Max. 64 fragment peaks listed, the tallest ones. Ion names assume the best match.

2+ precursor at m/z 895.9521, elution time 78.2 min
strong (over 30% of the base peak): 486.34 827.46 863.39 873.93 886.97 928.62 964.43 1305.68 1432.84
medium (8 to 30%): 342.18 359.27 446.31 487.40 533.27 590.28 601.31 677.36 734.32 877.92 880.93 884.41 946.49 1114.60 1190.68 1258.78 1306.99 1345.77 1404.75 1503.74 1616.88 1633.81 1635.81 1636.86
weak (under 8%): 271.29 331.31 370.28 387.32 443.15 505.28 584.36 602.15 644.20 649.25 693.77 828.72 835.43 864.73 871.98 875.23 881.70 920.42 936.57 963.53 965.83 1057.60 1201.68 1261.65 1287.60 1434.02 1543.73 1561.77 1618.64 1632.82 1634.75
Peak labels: [(271.29, "y2-NH3"), (331.31, "a1"), (359.27, "b1"), (370.28, "y3-NH3"), (387.32, "y3"), (446.31, "b2"), (486.34, "y4"), (487.40, "y4 13C"), (505.28, "a3"), (533.27, "b3"), (584.36, "y5-NH3"), (590.28, "b4"), (601.31, "y5 or y11²⁺"), (649.25, "a5"), (677.36, "b5"), (734.32, "b6"), (827.46, "y7"), (835.43, "a7"), (863.39, "b7"), (886.97, "prec-H2O²⁺"), (928.62, "y8"), (936.57, "a8"), (946.49, "b8-H2O"), (964.43, "b8"), (1057.60, "y9"), (1114.60, "y10"), (1190.68, "b10"), (1201.68, "y11"), (1258.78, "y12"), (1287.60, "b11-H2O"), (1305.68, "b11"), (1345.77, "y13"), (1404.75, "b12"), (1432.84, "y14"), (1434.02, "y14 13C"), (1503.74, "b13"), (1616.88, "b14")]
ID: (tmt)-ESSGSGETPEDVVLR (confidence 99%)
Molecular formula: C71[13C]4H124N19[15N]O30
Matched intensity: 77%
Backbone bonds with an ion: 13 of 14
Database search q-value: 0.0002
Protein match: Dynein heavy chain 8 (PAPYR_5947, A0ABQ8ULL9)
Position in protein: 3974-3988
Protein's organism: Paratrimastix pyriformis
Measured neutral mass: 1789.890 Da

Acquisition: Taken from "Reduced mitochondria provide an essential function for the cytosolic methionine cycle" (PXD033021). Derived from Paratrimastix pyriformis. Recorded for this sample: material: cells; tmt channels: differential centrifugation subcellular fractions (LOPIT). The digest was prepared with trypsin. Acquisition details: instrument Orbitrap Fusion, fragmentation CID. MS2 resolution: low (0.5 m/z tolerance).